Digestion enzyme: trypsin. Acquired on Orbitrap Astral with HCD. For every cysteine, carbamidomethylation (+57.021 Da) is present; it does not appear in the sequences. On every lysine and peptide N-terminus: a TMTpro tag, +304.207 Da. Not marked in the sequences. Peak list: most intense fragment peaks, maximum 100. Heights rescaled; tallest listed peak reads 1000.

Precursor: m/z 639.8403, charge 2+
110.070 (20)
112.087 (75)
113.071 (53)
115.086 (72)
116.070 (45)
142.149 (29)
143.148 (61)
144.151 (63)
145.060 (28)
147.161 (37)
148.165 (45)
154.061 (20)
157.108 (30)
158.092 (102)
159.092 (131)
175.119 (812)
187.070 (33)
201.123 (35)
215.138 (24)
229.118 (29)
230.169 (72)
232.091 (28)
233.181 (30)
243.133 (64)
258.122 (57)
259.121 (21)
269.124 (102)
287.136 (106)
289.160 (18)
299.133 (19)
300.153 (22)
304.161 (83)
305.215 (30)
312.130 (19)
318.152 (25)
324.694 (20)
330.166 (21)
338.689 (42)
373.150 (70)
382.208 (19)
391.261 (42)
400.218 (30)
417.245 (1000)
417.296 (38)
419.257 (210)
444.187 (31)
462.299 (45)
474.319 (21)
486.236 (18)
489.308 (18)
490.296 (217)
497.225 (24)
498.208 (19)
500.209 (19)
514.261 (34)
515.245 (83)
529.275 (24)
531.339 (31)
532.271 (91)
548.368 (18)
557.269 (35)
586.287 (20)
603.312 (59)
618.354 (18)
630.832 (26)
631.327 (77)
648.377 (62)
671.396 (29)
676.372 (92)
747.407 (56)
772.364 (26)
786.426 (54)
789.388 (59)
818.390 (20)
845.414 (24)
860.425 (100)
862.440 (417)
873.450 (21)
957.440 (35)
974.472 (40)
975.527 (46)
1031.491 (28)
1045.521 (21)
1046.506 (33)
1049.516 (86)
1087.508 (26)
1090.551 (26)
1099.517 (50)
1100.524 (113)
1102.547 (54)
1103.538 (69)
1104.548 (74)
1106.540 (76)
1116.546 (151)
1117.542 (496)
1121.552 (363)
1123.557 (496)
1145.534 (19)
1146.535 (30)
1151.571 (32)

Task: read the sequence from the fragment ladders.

Converting the precursor at m/z 639.8403 (2+) to neutral mass gives 1277.666 Da.

y series, read from the C-terminus, beginning at water plus a proton (19.018):
y1 175.119: +156.101 = R
y2 304.161: +129.042 = E
y3 417.245: +113.084 = L/I
y4 532.271: +115.026 = D
y5 603.312: +71.041 = A
y6 789.388: +186.076 = W
y7 860.425: +71.037 = A
Beyond the last y ion, up to the whole peptide (MH+): 418.25 = N with the terminal +304.21

With a proton (1.007) as the starting point, the b ladder from the N-terminus reads:
b1 419.257: +418.250 = N with the terminal +304.21
b2 490.296: +71.039 = A
b3 676.372: +186.076 = W
b4 747.407: +71.035 = A
b5 862.440: +115.033 = D
b6 975.527: +113.087 = L/I
The gap from the last b ion to the whole peptide (MH+, less water) is 285.14, which corresponds to a gap (could be E + R, or V + W, in either order)

The sequence assigned to this spectrum is NAWADIER, and its computed mass is 1277.669 Da. The mass differences alone cannot distinguish L from I.

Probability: 0.99
Assignments: 112.087 R-NH3 immonium, 157.108 y1-H2O, 158.092 y1-NH3, 159.092 W immonium, 175.119 y1, 187.070 int. AD, 201.123 int. DI-CO, 215.138 int. IE-CO, 229.118 int. DI, 243.133 int. IE, 258.122 int. AW, 287.136 y2-NH3, 300.153 int. ADI, 304.161 y2, 305.215 cleaved tag, 373.150 int. WAD, 391.261 a1, 400.218 y3-NH3, 417.245 y3, 419.257 b1, 444.187 int. AWAD, 462.299 a2, 486.236 int. WADI, 490.296 b2, 514.261 y4-H2O, 515.245 y4-NH3, 532.271 y4, 586.287 y5-NH3, 603.312 y5, 630.832 parent-H2O++, 631.327 parent-NH3++, 648.377 a3, 676.372 b3, 747.407 b4, 772.364 y6-NH3, 789.388 y6, 845.414 b5-NH3, 860.425 y7, 862.440 b5, 975.527 b6